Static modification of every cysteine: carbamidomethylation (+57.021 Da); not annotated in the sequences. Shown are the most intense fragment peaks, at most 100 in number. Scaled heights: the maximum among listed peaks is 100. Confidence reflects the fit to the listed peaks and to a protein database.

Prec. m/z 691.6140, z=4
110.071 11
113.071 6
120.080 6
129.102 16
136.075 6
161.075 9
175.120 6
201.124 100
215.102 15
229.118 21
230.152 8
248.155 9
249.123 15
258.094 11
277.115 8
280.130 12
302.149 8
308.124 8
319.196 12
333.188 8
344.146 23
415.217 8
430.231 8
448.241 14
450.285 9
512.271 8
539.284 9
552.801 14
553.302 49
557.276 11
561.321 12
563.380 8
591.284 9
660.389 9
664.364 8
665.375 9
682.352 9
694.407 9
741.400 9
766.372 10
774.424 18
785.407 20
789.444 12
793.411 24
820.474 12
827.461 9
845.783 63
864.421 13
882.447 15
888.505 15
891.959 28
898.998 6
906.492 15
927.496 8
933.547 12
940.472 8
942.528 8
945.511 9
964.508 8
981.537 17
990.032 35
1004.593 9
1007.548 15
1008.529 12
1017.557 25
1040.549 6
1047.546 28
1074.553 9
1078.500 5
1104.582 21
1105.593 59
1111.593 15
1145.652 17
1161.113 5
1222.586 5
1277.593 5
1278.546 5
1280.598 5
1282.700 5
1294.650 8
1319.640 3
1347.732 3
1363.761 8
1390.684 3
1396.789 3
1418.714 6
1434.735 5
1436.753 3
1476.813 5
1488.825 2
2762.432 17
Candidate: DIDVVKDPVEEELHKEVEVIEATK
Probability correct: 0.99
Also possible: n/a
Monoisotopic mass: 2762.4226 Da
Precursor mass error: +1.6 ppm
Intensity explained: 49%
Backbone bonds with an ion: 17 of 23
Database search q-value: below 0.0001
Precursor neutral mass: 2762.427 Da
Order taken from the database: D1-I2, E10-L13, A22-K24
Ions assigned:
201.124,a2
845.783,y22(3+)
990.032,y17(2+)
891.959,y15(2+)
1047.546,y18(2+)
1017.557,y9
344.146,b3
229.118,b2
785.407,b7
774.424,y20(3+)
981.537,b9
1145.652,y10
129.102,y1-H2O
888.505,y8
882.447,b8
215.102,internal DV
1111.593,y19(2+)
448.241,y4
561.321,y5
319.196,y3
789.444,y7
110.071,imm. H
660.389,y6
741.400,y19(3+)
230.152,y2-H2O
415.217,internal IEAT
430.231,y4-H2O
964.508,b9-NH3
1282.700,y11
1222.586,b11-NH3
1161.113,y20(2+)

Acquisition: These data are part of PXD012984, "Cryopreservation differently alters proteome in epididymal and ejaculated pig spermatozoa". Species of origin: Sus scrofa domesticus. The protease used was trypsin. Measured on TripleTOF 5600.